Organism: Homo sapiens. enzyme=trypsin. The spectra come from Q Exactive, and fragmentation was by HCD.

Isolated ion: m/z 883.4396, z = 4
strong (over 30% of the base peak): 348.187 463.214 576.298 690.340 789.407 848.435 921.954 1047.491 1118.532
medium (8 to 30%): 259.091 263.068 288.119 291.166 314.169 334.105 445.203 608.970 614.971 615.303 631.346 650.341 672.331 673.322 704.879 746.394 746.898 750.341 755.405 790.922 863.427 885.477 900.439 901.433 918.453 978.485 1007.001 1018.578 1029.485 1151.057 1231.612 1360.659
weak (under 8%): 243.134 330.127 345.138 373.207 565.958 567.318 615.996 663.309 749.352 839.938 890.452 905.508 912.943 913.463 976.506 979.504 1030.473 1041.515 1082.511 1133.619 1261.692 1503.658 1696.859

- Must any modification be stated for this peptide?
  Yes, the following: oxidation on M17 and deamidation on N30.

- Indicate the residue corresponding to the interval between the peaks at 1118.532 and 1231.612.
  The spacing of 113.080 matches leucine or isoleucine (L/I), whose residue mass is 113.084.

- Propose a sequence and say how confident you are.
  1) TIGTKPVAHIDQFTADM(+15.99)LGSAELAEEVNLN(+0.98)GSGK | 0.99

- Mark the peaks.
  int(EL) 243.134
int(EE) 259.091
int(DM(+15.99)) 263.068
int(TAD) 288.119
y3 291.166
int(AEL) 314.169
int(AEE) 330.127
int(ADM(+15.99)) 334.105
int(GSAE) 345.138
y4 348.187
b4 373.207
y5-18 445.203
y5 463.214
b16^3+ 565.958
b11^2+ 567.318
y6 576.298
b17^3+ 614.971
b17^3+ isotope 615.303
b12^2+ 631.346
y7-18 672.331
y7 690.340
b13^2+ 704.879
b14-18^2+ 746.394
b14-17^2+ 746.898
b14^2+ 755.405
y8 789.407
b15^2+ 790.922
b16^2+ 848.435
y9-18 900.439
b17-18^2+ 912.943
y9 918.453
b17^2+ 921.954
b19^2+ 1007.001
y10-18 1029.485
y10-17 1030.473
b20-18^2+ 1041.515
y10 1047.491
y11 1118.532
b11 1133.619
y12 1231.612
b12 1261.692
y13 1360.659

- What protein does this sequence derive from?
  T-complex protein 1 subunit delta (CCT4, P50991), residues 339 to 372.

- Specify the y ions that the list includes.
  y3, y4, y5, y6, y7, y8, y9, y10, y11, y12 and y13.